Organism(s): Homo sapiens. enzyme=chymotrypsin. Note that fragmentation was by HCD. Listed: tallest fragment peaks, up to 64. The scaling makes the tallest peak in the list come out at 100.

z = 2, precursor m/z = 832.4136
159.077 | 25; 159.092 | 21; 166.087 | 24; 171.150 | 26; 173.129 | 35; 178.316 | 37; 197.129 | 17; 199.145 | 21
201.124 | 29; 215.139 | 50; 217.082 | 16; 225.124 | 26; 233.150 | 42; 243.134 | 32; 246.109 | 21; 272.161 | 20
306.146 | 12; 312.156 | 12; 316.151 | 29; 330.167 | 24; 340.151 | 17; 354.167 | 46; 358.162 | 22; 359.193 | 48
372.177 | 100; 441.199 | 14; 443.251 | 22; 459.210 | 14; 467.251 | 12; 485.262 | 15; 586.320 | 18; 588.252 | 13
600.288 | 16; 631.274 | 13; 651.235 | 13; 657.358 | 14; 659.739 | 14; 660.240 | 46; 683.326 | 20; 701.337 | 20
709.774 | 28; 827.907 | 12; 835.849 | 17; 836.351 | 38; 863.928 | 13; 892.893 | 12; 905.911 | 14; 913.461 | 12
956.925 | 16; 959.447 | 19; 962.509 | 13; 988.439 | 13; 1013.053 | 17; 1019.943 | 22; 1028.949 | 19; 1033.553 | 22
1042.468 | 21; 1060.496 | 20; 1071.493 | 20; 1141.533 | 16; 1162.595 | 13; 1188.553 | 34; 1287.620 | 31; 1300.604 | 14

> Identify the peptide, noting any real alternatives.
SLDWEAKETQVSGTL (almost certain)

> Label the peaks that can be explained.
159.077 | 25 n/a; 159.092 | 21 immonium W; 166.087 | 24 n/a; 171.150 | 26 n/a; 173.129 | 35 a2; 178.316 | 37 n/a; 197.129 | 17 n/a; 199.145 | 21 n/a
201.124 | 29 b2; 215.139 | 50 y2-H2O; 217.082 | 16 n/a; 225.124 | 26 n/a; 233.150 | 42 y2; 243.134 | 32 n/a; 246.109 | 21 SGT internal; 272.161 | 20 y3-H2O
306.146 | 12 n/a; 312.156 | 12 n/a; 316.151 | 29 b3; 330.167 | 24 n/a; 340.151 | 17 n/a; 354.167 | 46 n/a; 358.162 | 22 n/a; 359.193 | 48 y4-H2O
372.177 | 100 n/a; 441.199 | 14 n/a; 443.251 | 22 n/a; 459.210 | 14 n/a; 467.251 | 12 n/a; 485.262 | 15 n/a; 586.320 | 18 y6-H2O; 588.252 | 13 n/a
600.288 | 16 n/a; 631.274 | 13 b5; 651.235 | 13 n/a; 657.358 | 14 n/a; 659.739 | 14 n/a; 660.240 | 46 n/a; 683.326 | 20 n/a; 701.337 | 20 n/a
709.774 | 28 n/a; 827.907 | 12 n/a; 835.849 | 17 n/a; 836.351 | 38 n/a; 863.928 | 13 n/a; 892.893 | 12 n/a; 905.911 | 14 n/a; 913.461 | 12 n/a
956.925 | 16 n/a; 959.447 | 19 b8; 962.509 | 13 y9; 988.439 | 13 n/a; 1013.053 | 17 n/a; 1019.943 | 22 n/a; 1028.949 | 19 n/a; 1033.553 | 22 y10
1042.468 | 21 n/a; 1060.496 | 20 b9; 1071.493 | 20 n/a; 1141.533 | 16 n/a; 1162.595 | 13 y11; 1188.553 | 34 b10; 1287.620 | 31 b11; 1300.604 | 14 n/a

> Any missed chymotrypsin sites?
The peptide has 2, after L2 and W4.

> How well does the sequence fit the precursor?
Compared with the calculated m/z (832.4123), the error amounts to +1.5 ppm.

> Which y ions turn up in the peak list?
y2, y9, y10 and y11.